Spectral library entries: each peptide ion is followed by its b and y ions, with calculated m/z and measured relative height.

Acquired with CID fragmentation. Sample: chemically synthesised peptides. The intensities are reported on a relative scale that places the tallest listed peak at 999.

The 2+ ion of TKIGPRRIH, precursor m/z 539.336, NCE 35
156.077 130 = y1+
230.150 140 = b2+
269.161 50 = y2+
327.208 20 = b6++
343.234 130 = b3+
368.222 70 = y6++
400.255 30 = b4+
405.259 619 = b7++
425.262 160 = y3+
461.801 999 = b8++
488.812 130 = y8++
581.363 150 = y4+
653.409 100 = b6+
678.416 60 = y5+
735.437 30 = y6+
809.510 130 = b7+
848.521 40 = y7+
922.594 110 = b8+

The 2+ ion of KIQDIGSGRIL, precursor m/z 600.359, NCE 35
242.186 100 = b2+
245.186 20 = y2+
358.227 150 = y7++
370.245 80 = b3+
371.708 20 = b7++
401.287 20 = y3+
458.309 160 = y4+
478.270 410 = b9++
479.769 50 = y9++
485.272 509 = b4+
534.812 360 = b10++
536.311 60 = y10++
545.341 180 = y5+
602.362 10 = y6+
655.377 40 = b6+
715.446 999 = y7+
742.409 30 = b7+
799.431 10 = b8+
830.473 529 = y8+
955.532 20 = b9+
958.532 829 = y9+
1071.616 390 = y10+

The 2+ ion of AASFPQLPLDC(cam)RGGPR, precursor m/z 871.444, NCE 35
329.193 10 = y3+
386.215 60 = y4+
514.259 70 = y9++
542.316 40 = y5+
570.801 40 = y10++
602.293 20 = b6+
634.830 20 = y11++
683.356 250 = y12++
702.346 999 = y6+
707.351 20 = b13++
715.377 130 = b7+
735.862 20 = b14++
756.891 110 = y13++
784.388 30 = b15++
800.407 160 = y14++
812.430 50 = b8+
817.373 240 = y7+
835.925 70 = y15++
925.514 10 = b9+
930.457 20 = y8+
1027.510 90 = y9+
1040.541 160 = b10+
1140.594 30 = y10+
1200.572 50 = b11+
1356.673 40 = b12+
1365.706 30 = y12+
1413.694 20 = b13+
1470.716 20 = b14+
1567.769 20 = b15+

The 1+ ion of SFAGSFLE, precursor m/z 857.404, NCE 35
261.145 54 = y2+
363.166 54 = b4+
408.213 71 = y3+
450.198 71 = b5+
495.245 89 = y4+
552.266 178 = y5+
597.267 571 = b6+
623.304 642 = y6+
710.351 999 = b7+

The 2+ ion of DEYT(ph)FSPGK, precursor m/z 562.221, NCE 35
204.134 60 = y2+
245.077 460 = b2+
268.147 30 = y5++
301.187 779 = y3+
358.654 40 = y6++
388.219 999 = y4+
408.140 170 = b3+
440.186 200 = y7++
504.707 350 = y8++
535.287 330 = y5+
589.154 20 = b4+
716.302 360 = y6+
736.223 120 = b5+
823.255 260 = b6+
879.365 989 = y7+
920.307 40 = b7+
977.329 20 = b8+

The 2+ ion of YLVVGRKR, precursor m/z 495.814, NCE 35
175.119 622 = y1+
258.672 33 = y4++
277.155 442 = b2+
303.214 131 = y2+
308.206 131 = y5++
344.711 16 = b6++
357.740 360 = y6++
376.223 197 = b3+
408.758 16 = b7++
414.282 180 = y7++
459.315 540 = y3+
475.292 131 = b4+
516.336 197 = y4+
532.313 16 = b5+
615.405 229 = y5+
688.414 115 = b6+
714.473 197 = y6+
816.509 999 = b7+